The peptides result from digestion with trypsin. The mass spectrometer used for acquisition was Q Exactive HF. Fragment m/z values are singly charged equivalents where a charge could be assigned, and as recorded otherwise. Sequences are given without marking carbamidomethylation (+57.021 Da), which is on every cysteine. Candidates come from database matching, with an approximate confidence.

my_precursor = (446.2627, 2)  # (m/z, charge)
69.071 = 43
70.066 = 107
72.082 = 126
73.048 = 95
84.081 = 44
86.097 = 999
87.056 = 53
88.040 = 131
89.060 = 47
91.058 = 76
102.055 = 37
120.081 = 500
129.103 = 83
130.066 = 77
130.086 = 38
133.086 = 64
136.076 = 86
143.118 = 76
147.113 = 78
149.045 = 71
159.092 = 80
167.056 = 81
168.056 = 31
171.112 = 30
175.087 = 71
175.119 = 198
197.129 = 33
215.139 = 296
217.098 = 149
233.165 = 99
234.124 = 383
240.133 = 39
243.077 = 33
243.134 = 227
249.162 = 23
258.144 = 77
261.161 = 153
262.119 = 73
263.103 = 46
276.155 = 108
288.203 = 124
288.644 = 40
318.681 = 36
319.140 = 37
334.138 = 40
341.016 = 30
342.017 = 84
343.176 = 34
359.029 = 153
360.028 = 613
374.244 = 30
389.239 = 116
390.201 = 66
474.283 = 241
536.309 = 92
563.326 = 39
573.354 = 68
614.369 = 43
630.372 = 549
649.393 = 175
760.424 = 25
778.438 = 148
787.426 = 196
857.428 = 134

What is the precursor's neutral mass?
The expression (m/z − 1.00728) × 2 evaluates to 890.511 Da.

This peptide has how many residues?
Its length is 7 residues.

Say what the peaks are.
147.113 y1+ +K, 276.155 y2+ +E, 389.239 y3+ +L, 536.309 y4+ +F, 649.393 y5+ +L, 778.438 y6+ +E, 243.134 b2+ +IE, 129.103 y1-H2O+, 130.086 y1-NH3+, 258.144 y2-H2O+, 760.424 y6-H2O+, 215.139 a2+, 374.244 internal LFL, 390.201 internal ELF, 84.081 imm(K-NH3), 86.097 imm(L/I), 102.055 imm(E), 120.081 imm(F)

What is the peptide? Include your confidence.
IELFLEK
Estimated confidence: confident
Other contenders: none found